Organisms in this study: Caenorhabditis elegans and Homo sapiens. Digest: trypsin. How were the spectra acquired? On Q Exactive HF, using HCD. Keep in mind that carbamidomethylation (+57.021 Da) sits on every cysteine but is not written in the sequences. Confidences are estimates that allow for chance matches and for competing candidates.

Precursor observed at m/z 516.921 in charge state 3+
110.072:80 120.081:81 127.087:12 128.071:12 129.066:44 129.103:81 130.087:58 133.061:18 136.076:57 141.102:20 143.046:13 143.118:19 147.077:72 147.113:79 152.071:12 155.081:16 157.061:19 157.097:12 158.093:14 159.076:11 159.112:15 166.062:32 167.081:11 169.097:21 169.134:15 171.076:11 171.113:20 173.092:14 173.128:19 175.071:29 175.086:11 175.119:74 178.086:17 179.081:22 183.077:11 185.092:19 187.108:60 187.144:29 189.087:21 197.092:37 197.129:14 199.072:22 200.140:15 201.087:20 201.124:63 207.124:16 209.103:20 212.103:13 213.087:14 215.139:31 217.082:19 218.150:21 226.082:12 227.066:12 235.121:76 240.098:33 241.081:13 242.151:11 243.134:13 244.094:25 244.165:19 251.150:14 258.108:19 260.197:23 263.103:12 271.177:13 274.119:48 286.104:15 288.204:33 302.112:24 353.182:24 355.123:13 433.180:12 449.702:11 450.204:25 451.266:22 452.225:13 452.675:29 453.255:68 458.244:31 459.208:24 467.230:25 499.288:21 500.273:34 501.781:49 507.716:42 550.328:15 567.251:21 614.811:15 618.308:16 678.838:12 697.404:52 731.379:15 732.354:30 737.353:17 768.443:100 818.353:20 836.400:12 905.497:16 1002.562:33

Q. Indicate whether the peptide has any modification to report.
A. No modification to report.

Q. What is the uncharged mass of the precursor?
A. That works out to 1547.741 Da: (m/z − 1.00728) × 3.

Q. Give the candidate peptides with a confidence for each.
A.
1) SSEQDPHAFVYIR | almost certain, 99%

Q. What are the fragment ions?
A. Imm-H at 110.072, Imm-F at 120.081, Imm-Y at 136.076, a2 at 147.077, b2-H2O at 157.061, y1-NH3 at 158.093, b2 at 175.071, y1 at 175.119, y2-NH3 at 271.177, b3-H2O at 286.104, y2 at 288.204, y3 at 451.266, y7 2+ at 453.255, y8 2+ at 501.781, y10-NH3 2+ at 614.811, y11-H2O 2+ at 678.838, y5 at 697.404, y6 at 768.443, y7 at 905.497, y8 at 1002.562

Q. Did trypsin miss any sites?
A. None were missed.

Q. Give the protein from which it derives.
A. Vitellogenin-6 (vit-6, P18948, Caenorhabditis elegans), residues 792 to 804.

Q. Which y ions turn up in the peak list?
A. y1, y2, y3, y5, y6, y7 and y8.